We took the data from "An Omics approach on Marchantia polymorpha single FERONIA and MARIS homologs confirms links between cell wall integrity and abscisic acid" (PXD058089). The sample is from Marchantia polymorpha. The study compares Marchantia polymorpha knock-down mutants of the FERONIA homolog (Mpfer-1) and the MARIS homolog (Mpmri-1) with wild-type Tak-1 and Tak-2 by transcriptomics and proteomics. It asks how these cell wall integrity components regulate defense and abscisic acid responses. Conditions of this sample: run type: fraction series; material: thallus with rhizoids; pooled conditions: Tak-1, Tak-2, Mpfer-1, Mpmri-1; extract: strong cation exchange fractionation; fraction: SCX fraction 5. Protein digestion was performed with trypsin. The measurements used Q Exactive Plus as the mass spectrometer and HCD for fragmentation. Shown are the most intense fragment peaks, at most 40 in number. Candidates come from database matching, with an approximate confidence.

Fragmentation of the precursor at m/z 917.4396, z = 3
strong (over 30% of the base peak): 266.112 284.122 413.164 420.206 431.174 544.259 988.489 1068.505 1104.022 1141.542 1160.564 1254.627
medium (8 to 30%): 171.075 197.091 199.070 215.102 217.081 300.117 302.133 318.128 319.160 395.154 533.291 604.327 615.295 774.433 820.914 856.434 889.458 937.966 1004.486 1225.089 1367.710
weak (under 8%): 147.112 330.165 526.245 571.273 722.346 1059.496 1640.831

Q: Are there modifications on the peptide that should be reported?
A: Yes, the peptide bears acetylation on the N-terminus, carbamidomethylation on C7 and carbamidomethylation on C11.

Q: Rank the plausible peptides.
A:
1) [Acetyl]-ATSELAC[Carbamidomethyl]TYAC[Carbamidomethyl]LILHDDGIAITGDK, 99%

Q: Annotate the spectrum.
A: 147.112 y1 | 197.091 b2-18 | 199.070 SE-18 internal | 215.102 b2 | 217.081 SE internal | 284.122 b3-18 | 300.117 TSE-18 internal | 302.133 b3 | 318.128 TSE internal | 319.160 y3 | 330.165 SEL internal | 413.164 b4-18 | 420.206 y4 | 431.174 b4 | 526.245 b5-18 | 533.291 y5 | 544.259 b5 | 571.273 y11(2+) | 604.327 y6 | 615.295 b6 | 774.433 y8 | 820.914 y15(2+) | 856.434 y16(2+) | 889.458 y9 | 937.966 y17(2+) | 988.489 y18(2+) | 1004.486 y10 | 1059.496 y19-18(2+) | 1068.505 y19(2+) | 1104.022 y20(2+) | 1141.542 y11 | 1160.564 y21(2+) | 1225.089 y22(2+) | 1254.627 y12 | 1367.710 y13 | 1640.831 y15

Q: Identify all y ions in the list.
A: y1, y3, y4, y5, y6, y8, y9, y10, y11, y12, y13, y15, y16, y17, y18, y19, y20, y21 and y22.

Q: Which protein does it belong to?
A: 60S acidic ribosomal protein P1 (Mp_3g02890, A0AAF6AWV4), residues 2 to 26.

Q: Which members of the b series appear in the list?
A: b2, b3, b4, b5 and b6.

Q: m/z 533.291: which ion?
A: At m/z 533.291 the ion is y5, which denotes the last 5 residues (ITGDK), charge 1+.